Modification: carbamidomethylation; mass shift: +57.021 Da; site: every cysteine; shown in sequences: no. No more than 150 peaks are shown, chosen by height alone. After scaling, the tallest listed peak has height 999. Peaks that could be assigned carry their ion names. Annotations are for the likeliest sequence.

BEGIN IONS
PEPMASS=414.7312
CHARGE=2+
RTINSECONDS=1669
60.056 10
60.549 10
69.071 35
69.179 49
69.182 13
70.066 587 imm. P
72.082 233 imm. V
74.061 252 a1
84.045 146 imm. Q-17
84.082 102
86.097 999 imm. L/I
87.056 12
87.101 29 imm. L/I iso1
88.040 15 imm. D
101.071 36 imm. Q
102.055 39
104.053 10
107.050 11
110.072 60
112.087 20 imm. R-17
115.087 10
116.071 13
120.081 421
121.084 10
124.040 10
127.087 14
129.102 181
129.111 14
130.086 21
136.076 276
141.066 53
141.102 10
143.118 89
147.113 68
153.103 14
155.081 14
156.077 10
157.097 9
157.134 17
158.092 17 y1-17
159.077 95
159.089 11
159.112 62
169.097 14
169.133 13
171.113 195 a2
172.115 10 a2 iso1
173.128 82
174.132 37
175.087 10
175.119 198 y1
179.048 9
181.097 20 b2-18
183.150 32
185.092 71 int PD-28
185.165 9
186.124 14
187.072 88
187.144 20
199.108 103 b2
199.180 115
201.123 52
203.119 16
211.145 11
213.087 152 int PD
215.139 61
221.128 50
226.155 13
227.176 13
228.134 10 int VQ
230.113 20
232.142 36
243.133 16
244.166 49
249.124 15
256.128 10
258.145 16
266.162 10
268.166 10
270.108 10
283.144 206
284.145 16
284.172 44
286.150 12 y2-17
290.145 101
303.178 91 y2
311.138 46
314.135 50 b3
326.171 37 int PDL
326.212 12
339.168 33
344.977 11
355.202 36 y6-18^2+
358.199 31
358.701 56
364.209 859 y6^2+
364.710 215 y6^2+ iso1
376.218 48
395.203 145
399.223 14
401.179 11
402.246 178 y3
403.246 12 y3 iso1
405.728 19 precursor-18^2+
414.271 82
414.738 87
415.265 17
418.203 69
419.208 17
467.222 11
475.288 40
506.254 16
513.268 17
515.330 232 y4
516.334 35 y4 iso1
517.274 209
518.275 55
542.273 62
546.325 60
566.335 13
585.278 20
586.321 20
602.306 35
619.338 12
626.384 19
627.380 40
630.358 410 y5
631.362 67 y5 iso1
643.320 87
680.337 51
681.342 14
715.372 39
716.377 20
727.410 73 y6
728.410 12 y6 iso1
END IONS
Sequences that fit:
1. TPDLVQR - 99%
Modifications: none; Intensity explained: 55%; Bonds covered: 6 of 6; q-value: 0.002; Precursor neutral mass: 827.448 Da

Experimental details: The material is from Methylocystis hydrogenophila. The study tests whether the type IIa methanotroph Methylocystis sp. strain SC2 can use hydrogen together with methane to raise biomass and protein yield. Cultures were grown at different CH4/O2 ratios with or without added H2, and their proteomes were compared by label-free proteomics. Sample conditions: strain: SC2; material: cells. Digestion of the proteins employed trypsin. Note that the instrument was Q Exactive.